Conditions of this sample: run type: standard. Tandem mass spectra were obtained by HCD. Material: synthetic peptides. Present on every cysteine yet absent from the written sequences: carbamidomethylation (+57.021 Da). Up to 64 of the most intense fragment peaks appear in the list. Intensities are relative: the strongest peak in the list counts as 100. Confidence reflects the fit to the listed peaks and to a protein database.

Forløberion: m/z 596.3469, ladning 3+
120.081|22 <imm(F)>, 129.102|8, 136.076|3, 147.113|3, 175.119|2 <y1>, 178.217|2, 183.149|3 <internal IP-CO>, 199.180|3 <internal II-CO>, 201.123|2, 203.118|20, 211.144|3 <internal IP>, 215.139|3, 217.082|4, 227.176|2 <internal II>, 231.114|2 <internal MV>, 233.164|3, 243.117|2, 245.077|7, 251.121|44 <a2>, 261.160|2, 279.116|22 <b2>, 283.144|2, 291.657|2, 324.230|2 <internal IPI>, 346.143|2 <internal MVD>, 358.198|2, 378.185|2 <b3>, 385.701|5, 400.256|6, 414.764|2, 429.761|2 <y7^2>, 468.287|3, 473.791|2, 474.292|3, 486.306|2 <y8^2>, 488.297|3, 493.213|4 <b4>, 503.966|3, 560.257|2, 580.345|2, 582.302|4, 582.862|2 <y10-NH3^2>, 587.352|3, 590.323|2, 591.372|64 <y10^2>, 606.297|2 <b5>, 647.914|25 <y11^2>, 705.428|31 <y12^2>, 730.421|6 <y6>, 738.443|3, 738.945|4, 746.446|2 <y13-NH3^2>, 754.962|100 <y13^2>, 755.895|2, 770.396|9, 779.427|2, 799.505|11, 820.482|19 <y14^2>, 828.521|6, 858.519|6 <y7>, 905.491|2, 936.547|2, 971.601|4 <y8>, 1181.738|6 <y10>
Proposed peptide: FMVDIPIIKNTQVLR
Confidence: 0.99
Modified residues: none
Intensity explained: 73%
Bonds covered: 9 of 14
Order taken from the database: P6-I7, N10-L14